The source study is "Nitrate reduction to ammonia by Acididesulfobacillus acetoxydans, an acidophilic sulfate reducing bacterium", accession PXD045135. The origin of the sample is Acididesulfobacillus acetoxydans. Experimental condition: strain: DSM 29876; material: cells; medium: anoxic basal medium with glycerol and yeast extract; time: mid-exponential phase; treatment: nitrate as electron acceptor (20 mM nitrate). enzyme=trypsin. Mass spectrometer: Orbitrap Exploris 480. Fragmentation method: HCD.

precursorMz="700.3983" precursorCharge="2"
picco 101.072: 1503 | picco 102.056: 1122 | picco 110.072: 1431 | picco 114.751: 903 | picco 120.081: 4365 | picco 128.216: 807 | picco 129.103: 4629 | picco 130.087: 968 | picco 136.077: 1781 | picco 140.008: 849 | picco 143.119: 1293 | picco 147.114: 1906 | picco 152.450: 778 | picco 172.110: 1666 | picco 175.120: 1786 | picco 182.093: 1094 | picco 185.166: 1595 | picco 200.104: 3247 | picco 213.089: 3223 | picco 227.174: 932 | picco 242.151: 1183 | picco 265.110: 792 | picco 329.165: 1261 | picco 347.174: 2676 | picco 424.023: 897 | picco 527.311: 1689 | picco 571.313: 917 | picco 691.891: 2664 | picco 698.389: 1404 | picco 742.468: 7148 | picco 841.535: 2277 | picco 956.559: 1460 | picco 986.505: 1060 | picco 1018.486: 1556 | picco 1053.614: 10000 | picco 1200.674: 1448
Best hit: QAFPDVPLMLLR
How sure: high, 99%
Modifications: none; Formula: C65H106N16O16S; Monoisotopic mass: 1398.7693 Da; Precursor mass error: +9.1 ppm; Cleavages seen: 6 of 11; Taxon: Acididesulfobacillus acetoxydans; Measured neutral mass: 1398.782 Da
Fragment assignments: 101.072 is a1, 120.081 is F immonium, 172.110 is a2, 175.120 is y1, 182.093 is b2-H2O, 200.104 is b2, 213.089 is int(PD), 329.165 is b3-H2O, 347.174 is b3, 527.311 is y9^2+, 691.891 is p-NH3^2+, 742.468 is y6, 841.535 is y7, 956.559 is y8, 1053.614 is y9, 1200.674 is y10